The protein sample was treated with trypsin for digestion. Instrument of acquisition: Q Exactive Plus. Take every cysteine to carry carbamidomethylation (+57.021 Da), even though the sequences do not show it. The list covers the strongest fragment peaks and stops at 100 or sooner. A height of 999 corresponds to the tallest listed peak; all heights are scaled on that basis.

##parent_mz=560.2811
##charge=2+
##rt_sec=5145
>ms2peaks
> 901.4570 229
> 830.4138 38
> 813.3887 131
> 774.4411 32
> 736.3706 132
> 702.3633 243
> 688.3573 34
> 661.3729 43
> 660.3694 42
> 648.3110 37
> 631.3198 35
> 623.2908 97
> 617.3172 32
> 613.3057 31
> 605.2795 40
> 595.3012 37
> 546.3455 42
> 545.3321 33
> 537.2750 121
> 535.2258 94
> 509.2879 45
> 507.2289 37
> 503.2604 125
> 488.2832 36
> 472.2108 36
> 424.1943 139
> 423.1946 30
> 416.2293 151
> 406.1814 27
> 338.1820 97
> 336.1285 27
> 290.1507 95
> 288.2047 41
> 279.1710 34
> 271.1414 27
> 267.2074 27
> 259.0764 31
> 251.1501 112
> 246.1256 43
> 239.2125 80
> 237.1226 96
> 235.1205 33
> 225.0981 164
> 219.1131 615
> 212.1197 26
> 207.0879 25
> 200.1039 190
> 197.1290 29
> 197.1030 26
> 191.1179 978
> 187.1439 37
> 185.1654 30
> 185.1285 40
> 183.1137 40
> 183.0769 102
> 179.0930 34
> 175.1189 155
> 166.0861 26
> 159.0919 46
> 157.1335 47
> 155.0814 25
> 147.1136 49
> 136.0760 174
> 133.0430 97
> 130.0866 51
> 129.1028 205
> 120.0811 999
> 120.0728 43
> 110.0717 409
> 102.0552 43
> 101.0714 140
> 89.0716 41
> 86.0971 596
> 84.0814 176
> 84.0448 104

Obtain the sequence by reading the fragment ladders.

The precursor m/z of 560.2811 at charge 2+ translates to a neutral mass of 1118.548 Da.

y ions read from the C-terminal end; the starting point is water plus a proton (19.018):
y1 166.0861: +147.0683 = F
y2 279.1710: +113.0849 = L/I
y3 416.2293: +137.0583 = H
y4 503.2604: +87.0311 = S
y5 631.3198: +128.0594 = Q
y6 702.3633: +71.0435 = A
y7 830.4138: +128.0505 = Q
y8 901.4570: +71.0432 = A
Between the last y ion and the whole peptide (MH+): 218.10 = perhaps A + F (order unknown)

b ions in order from the N-terminus, measured from a proton (1.007):
b2 219.1131: +218.1058 = perhaps A + F (order unknown)
b3 290.1507: +71.0376 = A

Together the steps give <gap 218.1058>AQAQSHLF, with each open stretch written as its mass. Any L could be I.

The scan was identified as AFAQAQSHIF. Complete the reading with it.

AF weighs 218.106, for the gap of 218.1058.
Total: 1118.551 Da calculated, 1118.548 Da from the precursor.

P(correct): 99%
Ion assignments:
* 166.0861 = y1
* 279.1710 = y2
* 416.2293 = y3
* 503.2604 = y4
* 631.3198 = y5
* 702.3633 = y6
* 830.4138 = y7
* 901.4570 = y8
* 219.1131 = b2
* 290.1507 = b3
* 613.3057 = y5-H2O
* 813.3887 = y7-NH3
* 191.1179 = a2
* 197.1030 = SH-CO internal
* 200.1039 = AQ internal
* 207.0879 = SH-H2O internal
* 225.0981 = SH internal
* 251.1501 = HI internal
* 271.1414 = AQA internal
* 338.1820 = SHI internal
* 424.1943 = AQSH internal
* 84.0448 = Imm-Q-NH3
* 86.0971 = Imm-L/I
* 101.0714 = Imm-Q
* 110.0717 = Imm-H
* 120.0811 = Imm-F